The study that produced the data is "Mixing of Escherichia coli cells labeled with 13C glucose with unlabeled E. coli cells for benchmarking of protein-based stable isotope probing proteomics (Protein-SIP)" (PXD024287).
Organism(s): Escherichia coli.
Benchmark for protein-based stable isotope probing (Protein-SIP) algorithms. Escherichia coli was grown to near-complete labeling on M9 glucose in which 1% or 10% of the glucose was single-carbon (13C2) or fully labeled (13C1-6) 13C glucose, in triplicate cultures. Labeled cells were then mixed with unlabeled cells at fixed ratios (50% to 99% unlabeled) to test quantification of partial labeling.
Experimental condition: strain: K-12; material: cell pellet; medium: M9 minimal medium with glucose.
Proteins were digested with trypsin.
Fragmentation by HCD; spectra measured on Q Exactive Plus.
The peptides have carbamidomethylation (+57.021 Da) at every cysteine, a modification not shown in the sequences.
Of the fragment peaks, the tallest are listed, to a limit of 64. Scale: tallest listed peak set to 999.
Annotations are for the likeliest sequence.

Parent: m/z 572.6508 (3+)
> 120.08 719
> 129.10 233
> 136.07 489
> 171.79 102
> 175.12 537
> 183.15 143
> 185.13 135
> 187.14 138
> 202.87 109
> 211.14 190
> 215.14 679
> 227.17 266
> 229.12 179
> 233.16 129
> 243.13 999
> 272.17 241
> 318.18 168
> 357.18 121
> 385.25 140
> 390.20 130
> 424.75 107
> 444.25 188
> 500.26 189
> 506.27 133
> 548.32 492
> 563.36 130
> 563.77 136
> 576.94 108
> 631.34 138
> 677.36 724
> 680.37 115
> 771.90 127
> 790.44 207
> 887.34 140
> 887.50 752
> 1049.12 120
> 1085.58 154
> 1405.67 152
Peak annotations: 243.13: b2, 887.50: y7, 677.36: y5, 120.08: Imm-F, 215.14: a2, 175.12: y1, 548.32: y4, 136.07: Imm-Y, 272.17: y2, 790.44: y6, 211.14: internal PL, 444.25: y7(2+), 318.18: internal FIG, 183.15: internal PL-28, 385.25: y3, 631.34: b6, 390.20: b3
ID: LEFIGAPTPLEYLPR
Confidence in the match: 0.99
Lower-ranked matches: n/a
Elemental formula: C82H126N18O22 | Theoretical neutral mass: 1714.9294 Da | Mass error: +0.7 ppm | Explained intensity: 70% | Bond coverage: 10 of 14 | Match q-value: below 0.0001 | Source protein: D-cysteine desulfhydrase (dcyD, Q8XBC7)